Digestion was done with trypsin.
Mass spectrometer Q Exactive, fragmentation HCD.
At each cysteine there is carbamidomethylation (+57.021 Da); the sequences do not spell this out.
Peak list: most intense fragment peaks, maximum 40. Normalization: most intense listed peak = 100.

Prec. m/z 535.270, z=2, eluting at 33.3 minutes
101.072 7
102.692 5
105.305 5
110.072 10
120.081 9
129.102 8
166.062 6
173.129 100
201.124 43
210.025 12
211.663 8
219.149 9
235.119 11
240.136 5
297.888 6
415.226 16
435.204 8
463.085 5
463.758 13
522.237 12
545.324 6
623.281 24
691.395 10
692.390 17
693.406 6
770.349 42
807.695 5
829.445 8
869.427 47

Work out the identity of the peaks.
435.204 is y3, 522.237 is y4, 623.281 is y5, 770.349 is y6, 869.427 is y7, 201.124 is b2, 129.102 is y1-H2O, 173.129 is a2, 101.072 is imm(Q), 120.081 is imm(F)

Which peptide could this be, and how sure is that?
TVVFTSCQK
Match probability: 0.99

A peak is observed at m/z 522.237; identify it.
The ion at m/z 522.237 is y4, corresponding to the last 4 residues (SCQK), charge 1+.

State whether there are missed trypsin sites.
No.